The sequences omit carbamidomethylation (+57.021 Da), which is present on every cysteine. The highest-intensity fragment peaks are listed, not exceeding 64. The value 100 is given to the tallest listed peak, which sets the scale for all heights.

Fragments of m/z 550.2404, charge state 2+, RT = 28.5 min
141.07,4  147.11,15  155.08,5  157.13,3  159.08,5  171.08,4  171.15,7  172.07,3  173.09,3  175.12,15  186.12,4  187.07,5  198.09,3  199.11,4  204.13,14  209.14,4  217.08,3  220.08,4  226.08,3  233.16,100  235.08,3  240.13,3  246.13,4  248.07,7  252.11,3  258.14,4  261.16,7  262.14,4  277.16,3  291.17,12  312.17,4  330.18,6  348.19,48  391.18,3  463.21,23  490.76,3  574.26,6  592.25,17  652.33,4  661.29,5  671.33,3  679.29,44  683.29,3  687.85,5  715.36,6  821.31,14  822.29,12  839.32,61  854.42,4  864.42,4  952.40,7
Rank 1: FLCSEDGSGK 0.99
Mods: only the fixed ones; Formula: C45H70N12O18S; Calculated monoisotopic mass: 1098.4652 Da; Matched intensity: 74%; Backbone bonds with an ion: 9 of 9; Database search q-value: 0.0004; Protein match: Hexokinase-2 (HK2, A2PYL6); Protein positions: 442-451; Taxon: Equus caballus; Observed mass: 1098.466 Da; Order taken from the database: none
Peak labels:
147.11 y1
186.12 y2-18
204.13 y2
217.08 SE internal
220.08 CS-28 internal
233.16 a2
248.07 CS internal
261.16 b2
291.17 y3
330.18 y4-18
348.19 y4
463.21 y5
592.25 y6
679.29 y7
821.31 y8-18
822.29 y8-17
839.32 y8
952.40 y9

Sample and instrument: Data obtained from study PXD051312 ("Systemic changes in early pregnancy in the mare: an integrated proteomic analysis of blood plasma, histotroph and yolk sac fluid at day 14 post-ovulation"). The origin of the sample is Equus caballus. Peptides were generated by digestion with trypsin. Fragmentation = HCD.